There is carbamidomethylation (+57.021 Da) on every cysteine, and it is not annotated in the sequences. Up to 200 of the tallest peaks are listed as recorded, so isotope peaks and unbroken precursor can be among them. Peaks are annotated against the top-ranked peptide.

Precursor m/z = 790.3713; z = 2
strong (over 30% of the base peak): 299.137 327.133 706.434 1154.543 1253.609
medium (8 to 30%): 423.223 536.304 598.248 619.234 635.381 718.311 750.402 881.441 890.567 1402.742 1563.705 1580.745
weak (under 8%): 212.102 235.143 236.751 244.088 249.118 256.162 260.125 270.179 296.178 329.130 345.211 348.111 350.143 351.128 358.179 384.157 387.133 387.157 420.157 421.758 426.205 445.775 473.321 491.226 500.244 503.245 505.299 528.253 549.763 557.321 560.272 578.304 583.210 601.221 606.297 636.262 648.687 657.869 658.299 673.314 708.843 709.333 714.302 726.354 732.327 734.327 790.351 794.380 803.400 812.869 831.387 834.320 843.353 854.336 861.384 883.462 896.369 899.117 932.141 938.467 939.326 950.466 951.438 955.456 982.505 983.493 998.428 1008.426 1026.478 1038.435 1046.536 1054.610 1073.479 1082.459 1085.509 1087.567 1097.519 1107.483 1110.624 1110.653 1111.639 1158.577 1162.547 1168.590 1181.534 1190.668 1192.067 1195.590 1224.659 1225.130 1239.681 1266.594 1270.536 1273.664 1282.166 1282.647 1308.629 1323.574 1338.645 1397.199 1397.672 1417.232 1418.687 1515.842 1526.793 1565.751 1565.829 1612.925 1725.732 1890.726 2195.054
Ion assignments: 299.137 [a2+], 327.133 [b2+], 423.223 [y3+], 426.205 [b3+], 536.304 [y4+], 598.248 [b5+], 635.381 [y5+], 708.843 [y12++], 750.402 [y6+], 881.441 [y7+], 982.505 [y8+], 1097.519 [y9+], 1154.543 [y10+], 1253.609 [y11+]
Possible identities:
- YYVGDTMDVLFEK [very high]
Modifications: none; Elemental formula: C73H106N14O23S; Monoisotopic mass: 1578.7276 Da; Intensity explained: 47%; Bonds covered: 10 of 12; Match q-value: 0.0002; From protein: 3-hydroxyanthranilate 3,4-dioxygenase (HAAO, P46952); Protein positions: 118-130; Protein's organism: Homo sapiens; Precursor neutral mass: 1578.728 Da

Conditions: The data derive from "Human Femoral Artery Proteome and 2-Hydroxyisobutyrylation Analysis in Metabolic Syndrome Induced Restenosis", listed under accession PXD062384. The sample is from Homo sapiens. The peptides come from proteins digested with trypsin. Acquired on timsTOF Pro. Charge deconvolution was applied to those fragments whose charge was readable.